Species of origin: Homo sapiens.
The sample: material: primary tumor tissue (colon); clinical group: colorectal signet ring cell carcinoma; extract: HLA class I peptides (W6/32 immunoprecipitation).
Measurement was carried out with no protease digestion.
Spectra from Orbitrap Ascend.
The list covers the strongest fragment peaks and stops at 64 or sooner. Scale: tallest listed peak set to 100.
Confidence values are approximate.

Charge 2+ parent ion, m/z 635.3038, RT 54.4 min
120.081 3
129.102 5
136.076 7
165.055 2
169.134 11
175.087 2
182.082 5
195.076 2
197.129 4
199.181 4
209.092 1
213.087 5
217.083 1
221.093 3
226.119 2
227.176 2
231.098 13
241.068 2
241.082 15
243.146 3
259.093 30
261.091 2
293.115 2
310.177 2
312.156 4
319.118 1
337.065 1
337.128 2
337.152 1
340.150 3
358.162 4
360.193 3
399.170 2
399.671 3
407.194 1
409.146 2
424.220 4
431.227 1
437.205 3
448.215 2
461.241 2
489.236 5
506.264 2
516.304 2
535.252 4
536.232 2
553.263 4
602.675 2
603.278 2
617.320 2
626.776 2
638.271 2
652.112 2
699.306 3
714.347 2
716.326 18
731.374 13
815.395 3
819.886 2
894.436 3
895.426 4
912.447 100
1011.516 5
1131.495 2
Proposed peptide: EEVPVYENKY (0.99)
Modified residues: none | Theoretical neutral mass: 1268.5925 Da | Mass error: +0.4 ppm | Explained intensity: 79% | Backbone bonds with an ion: 8 of 9 | Measured neutral mass: 1268.593 Da | Residues whose order the peaks leave open: none
Peak identities: {"y7": 912.447, "b2": 259.093, "y5": 716.326, "b2-H2O": 241.082, "a2": 231.098, "int PVYENK": 731.374, "int VP-CO": 169.134, "imm(Y)": 136.076, "int PVYE": 489.236, "y8": 1011.516, "y1": 182.082, "y7-NH3": 895.426, "y3": 424.220, "int VP": 197.129, "b3": 358.162, "y4": 553.263, "y4-H2O": 535.252, "y5-NH3": 699.306, "int NK": 243.146, "b3-H2O": 340.150, "int PVY": 360.193, "y7-H2O": 894.436, "b4-H2O": 437.205, "y6": 815.395, "int PVYEN": 603.278, "y7-NH3²⁺": 448.215, "y2": 310.177, "y8²⁺": 506.264, "int YE": 293.115, "y4-NH3": 536.232, "y3-NH3": 407.194}